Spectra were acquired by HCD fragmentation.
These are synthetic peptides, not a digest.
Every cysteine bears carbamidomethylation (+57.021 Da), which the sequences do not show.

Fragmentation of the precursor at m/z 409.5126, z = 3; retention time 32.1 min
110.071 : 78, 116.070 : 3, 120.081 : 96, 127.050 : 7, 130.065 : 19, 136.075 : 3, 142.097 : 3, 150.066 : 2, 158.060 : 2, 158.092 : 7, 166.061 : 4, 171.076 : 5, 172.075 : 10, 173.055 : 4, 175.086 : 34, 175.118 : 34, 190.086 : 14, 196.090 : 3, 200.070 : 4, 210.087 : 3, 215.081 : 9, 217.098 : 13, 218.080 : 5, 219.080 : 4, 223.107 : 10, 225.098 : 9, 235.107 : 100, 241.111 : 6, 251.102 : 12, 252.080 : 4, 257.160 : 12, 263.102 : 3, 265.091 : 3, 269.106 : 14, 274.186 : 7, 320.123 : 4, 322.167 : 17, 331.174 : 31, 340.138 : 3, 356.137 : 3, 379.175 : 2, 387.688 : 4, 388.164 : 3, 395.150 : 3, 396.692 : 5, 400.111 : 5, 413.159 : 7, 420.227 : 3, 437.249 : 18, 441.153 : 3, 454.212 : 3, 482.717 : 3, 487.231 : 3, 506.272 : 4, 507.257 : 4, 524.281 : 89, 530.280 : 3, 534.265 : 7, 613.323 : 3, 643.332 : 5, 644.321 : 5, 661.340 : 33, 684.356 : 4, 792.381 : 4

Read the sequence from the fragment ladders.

The precursor m/z of 409.5126 at charge 3+ translates to a neutral mass of 1225.516 Da.

y-ion ladder, read starting at the C-terminus, from H2O plus a proton (19.018):
y1 175.118: +156.100 = R
y2 274.186: +99.068 = V
y3 437.249: +163.063 = Y
y4 524.281: +87.032 = S
y5 661.340: +137.059 = H
y6 792.381: +131.041 = M
Step from the final y ion to the whole peptide (MH+): 434.14 = an unresolved gap

Beginning at a proton (1.007), read the b ions from the N-terminus:
b2 263.102: +262.095 = tentatively D + F, or M + M, order unknown
b3 320.123: +57.021 = G

From b 320.123, y 792.381 and the neutral mass: 115.03 = D

That gives <262.095>GDMHSYVR; these steps do not settle the rest.

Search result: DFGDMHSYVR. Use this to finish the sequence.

DF accounts for the 262.095 gap (calc. 262.095).
Whole peptide: calculated 1225.519 Da, measured 1225.516.

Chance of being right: 0.99
Peak annotations: 110.071 [imm. H], 120.081 [imm. F], 136.075 [imm. Y], 158.092 [y1-NH3], 173.055 [int(GD)], 175.118 [y1], 223.107 [int(SY-CO)], 225.098 [int(HS)], 235.107 [a2], 241.111 [int(MH-CO)], 251.102 [int(SY)], 257.160 [y2-NH3], 263.102 [b2], 269.106 [int(MH)], 274.186 [y2], 320.123 [b3], 322.167 [y5-H2O++], 331.174 [y5++], 356.137 [int(MHS)], 387.688 [y6-H2O++], 396.692 [y6++], 420.227 [y3-NH3], 437.249 [y3], 441.153 [int(GDMH)], 482.717 [y8++], 487.231 [int(HSYV)], 506.272 [y4-H2O], 507.257 [y4-NH3], 524.281 [y4], 643.332 [y5-H2O], 661.340 [y5], 792.381 [y6]